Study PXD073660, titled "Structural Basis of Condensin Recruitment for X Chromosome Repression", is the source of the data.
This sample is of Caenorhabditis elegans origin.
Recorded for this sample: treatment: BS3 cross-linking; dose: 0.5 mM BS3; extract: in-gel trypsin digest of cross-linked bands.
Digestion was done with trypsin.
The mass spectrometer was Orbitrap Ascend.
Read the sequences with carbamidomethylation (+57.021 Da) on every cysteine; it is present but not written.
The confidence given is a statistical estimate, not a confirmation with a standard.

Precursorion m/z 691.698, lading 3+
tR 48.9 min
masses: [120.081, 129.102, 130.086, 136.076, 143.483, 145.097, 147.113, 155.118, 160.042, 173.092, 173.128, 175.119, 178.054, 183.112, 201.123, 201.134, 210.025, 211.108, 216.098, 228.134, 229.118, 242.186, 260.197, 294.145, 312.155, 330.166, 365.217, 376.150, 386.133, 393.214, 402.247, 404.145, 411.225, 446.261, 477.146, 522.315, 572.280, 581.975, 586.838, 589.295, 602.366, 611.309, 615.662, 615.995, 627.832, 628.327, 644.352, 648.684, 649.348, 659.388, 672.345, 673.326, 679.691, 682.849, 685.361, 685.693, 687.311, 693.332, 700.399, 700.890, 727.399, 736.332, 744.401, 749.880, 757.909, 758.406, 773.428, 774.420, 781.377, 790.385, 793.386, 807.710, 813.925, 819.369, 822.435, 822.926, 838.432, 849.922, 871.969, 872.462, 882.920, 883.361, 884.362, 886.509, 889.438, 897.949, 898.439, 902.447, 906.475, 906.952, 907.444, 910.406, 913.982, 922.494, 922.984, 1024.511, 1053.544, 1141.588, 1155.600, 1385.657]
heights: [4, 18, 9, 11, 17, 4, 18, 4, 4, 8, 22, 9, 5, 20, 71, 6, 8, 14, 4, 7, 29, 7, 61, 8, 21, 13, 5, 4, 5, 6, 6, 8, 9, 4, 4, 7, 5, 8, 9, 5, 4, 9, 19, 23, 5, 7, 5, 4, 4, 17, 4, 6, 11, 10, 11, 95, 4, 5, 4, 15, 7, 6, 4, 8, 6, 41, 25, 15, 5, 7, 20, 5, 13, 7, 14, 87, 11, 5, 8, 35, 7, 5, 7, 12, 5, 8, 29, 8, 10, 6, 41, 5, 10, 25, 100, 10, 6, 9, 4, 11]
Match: EVTVEDLDEKRAQ(deam)IADLK
Confidence in the match: 95%
Modified residues: deamidation on Q13 | Molecular formula: C88H149N23O34 | Calculated monoisotopic mass: 2072.0637 Da | Explained intensity: 58% | Protein: Chromosome condensation protein dpy-27 (dpy-27, P48996) | Protein positions: 862-879 | Measured neutral mass: 2072.072 Da
Peaks accounted for: {"129.10": "y(1)-H2O", "130.09": "y(1)-NH3", "147.11": "y(1)", "201.12": "a(2)", "211.11": "b(2)-H2O", "229.12": "b(2)", "242.19": "y(2)-H2O", "260.20": "y(2)", "312.16": "b(3)-H2O", "330.17": "b(3)", "411.23": "b(4)-H2O", "446.26": "y(4)", "522.32": "y(9)++", "581.98": "y(15)+++", "586.84": "y(10)++", "615.66": "y(16)+++", "616.00": "y(16)+++ 13C", "644.35": "y(11)++", "648.68": "y(17)+++", "685.69": "precursor-H2O+++", "700.89": "y(12)++", "758.41": "y(13)++", "813.93": "y(14)-H2O++", "822.93": "y(14)++", "872.46": "y(15)++", "898.44": "b(16)-H2O++", "907.44": "b(16)++", "913.98": "y(16)-H2O++", "922.98": "y(16)++"}